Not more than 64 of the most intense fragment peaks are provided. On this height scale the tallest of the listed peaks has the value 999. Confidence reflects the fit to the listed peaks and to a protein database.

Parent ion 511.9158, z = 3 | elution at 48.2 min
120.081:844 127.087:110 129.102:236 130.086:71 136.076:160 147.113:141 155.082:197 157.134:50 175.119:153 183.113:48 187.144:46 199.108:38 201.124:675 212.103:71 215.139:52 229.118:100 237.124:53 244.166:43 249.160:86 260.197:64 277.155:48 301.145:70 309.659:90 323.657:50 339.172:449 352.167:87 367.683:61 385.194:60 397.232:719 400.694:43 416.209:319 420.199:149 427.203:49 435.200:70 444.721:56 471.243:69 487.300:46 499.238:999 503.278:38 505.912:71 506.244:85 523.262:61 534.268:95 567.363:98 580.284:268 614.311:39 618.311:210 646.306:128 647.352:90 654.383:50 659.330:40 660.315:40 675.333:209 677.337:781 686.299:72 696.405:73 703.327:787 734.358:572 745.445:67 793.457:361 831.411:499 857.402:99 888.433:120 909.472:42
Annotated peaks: y(1) (175.119), y(4) (523.262), y(5) (580.284), y(6) (677.337), y(6)++ (339.172), y(7) (734.358), y(7)++ (367.683), y(8) (831.411), y(8)++ (416.209), y(9) (888.433), y(9)++ (444.721), b(5) (385.194), b(6) (499.238), b(7) (646.306), b(7)++ (323.657), b(8) (703.327), b(8)++ (352.167), b(9)++ (400.694), b(10) (857.402), b(12)++ (506.244), y(6)-H2O (659.330), y(6)-NH3 (660.315), b(8)-NH3 (686.299), b(10)-H2O++ (420.199), a(6) (471.243), a(7) (618.311), a(8) (675.333), prec-H2O+++ (505.912), int GP-CO (127.087), int GP (155.082), int GPG (212.103), immonium F (120.081)
Shortlist:
1) RGGGGNFGPGPGSNFR, 99%
Mass error: +1.5 ppm; Share of listed intensity explained: 67%; Taxon: Homo sapiens; Cleavage: one end was not made by the enzyme

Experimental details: organism=Homo sapiens. The sample: strain: LX-2; material: cell lysate; treatment: TGF-β1. Proteins were digested with trypsin. Mass spectrometer: Q Exactive. Fragmentation method: HCD.